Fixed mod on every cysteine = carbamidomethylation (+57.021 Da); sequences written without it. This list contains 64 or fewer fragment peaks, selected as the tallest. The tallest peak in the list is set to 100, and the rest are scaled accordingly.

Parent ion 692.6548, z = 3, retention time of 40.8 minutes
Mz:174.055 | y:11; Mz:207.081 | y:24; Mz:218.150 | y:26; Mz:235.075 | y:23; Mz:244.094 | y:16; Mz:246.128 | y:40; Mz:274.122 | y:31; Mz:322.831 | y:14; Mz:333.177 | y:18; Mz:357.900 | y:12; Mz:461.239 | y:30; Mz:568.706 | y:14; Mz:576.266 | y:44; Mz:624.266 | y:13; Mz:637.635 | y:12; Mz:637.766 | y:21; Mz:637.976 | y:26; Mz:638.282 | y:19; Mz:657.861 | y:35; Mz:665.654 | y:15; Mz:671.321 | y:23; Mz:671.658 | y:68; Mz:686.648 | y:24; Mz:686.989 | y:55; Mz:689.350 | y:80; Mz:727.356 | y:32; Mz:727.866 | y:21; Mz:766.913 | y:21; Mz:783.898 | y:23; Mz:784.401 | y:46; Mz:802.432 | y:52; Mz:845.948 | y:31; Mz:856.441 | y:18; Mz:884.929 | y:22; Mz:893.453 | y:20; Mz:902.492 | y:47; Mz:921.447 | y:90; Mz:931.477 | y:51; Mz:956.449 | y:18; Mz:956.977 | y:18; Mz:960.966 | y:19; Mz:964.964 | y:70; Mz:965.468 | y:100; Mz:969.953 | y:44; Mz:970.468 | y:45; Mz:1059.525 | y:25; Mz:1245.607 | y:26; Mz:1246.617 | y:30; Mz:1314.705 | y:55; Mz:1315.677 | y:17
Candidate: M[+15.9949]SGW[+31.9898]LAHWQELLDQDAK (confidence 0.85)
Theoretical neutral mass: 2074.9418 Da; Precursor error: +0.4 ppm; Protein: Citrate synthase (aarA, A0A0D8FWD8); Protein positions: 384-400; Organism: Ferrimicrobium acidiphilum; Precursor neutral mass: 2074.943 Da
Identified fragments: a2 at 207.081 | y2 at 218.150 | b2 at 235.075 | int(DQ) at 244.094 | y3 at 333.177 | y4 at 461.239 | y5 at 576.266 | b10 2+ at 637.766 | parent-CH4SO 3+ at 671.321 | parent-H2O 3+ at 686.648 | parent-NH3 3+ at 686.989 | y6 at 689.350 | y12 2+ at 727.356 | y13 2+ at 783.898 | y7 at 802.432 | y15 2+ at 921.447 | y8 at 931.477 | y16-NH3 2+ at 956.449 | y16 2+ at 964.964 | y16 2+ iso1 at 965.468 | y9 at 1059.525 | y10 at 1245.607 | y10 iso1 at 1246.617

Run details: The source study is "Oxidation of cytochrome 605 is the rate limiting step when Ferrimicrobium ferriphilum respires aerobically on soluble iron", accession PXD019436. Organism(s): Ferrimicrobium acidiphilum DSM 19497. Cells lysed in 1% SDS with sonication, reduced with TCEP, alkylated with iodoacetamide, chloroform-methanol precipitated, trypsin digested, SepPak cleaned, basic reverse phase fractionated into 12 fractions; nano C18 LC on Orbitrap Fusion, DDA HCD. Conditions of this sample: strain: DSM 19497; material: cells. Digest: trypsin. Mass spectrometer Orbitrap Fusion, fragmentation HCD.